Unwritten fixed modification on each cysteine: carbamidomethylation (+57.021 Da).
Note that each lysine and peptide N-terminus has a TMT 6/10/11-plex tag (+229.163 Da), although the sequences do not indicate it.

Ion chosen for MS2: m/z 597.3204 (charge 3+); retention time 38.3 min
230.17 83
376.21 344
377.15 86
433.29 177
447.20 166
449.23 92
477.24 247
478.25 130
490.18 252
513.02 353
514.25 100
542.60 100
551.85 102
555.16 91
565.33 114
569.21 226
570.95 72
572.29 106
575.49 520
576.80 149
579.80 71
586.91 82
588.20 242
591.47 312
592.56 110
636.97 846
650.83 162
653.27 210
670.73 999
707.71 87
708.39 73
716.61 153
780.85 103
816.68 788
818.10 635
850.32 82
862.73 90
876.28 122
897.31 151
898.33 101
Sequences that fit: {"YRPSCPFYNK": 0.98}
Molecular formula: C77[13C]8H126N18[15N]2O20S; Calculated monoisotopic mass: 1788.9387 Da; Error: +0.4 ppm; Intensity explained: 25%; Backbone bonds with an ion: 4 of 9; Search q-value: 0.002; Neutral mass: 1788.939 Da; Residues the ladder does not order: Y1-C5, P6-F7
What each peak is:
376.21,y1
377.15,y1 13C
447.20,b5^2+
449.23,y5^2+
490.18,y2
569.21,b7^2+
591.47,precursor-H2O^3+
650.83,b8^2+
653.27,y3
707.71,b9^2+
897.31,y5
898.33,y5 13C

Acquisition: Sample species: Mus musculus. Digested with trypsin. Tandem mass spectra were obtained by CID. Fragment m/z values are accurate only to about 0.5.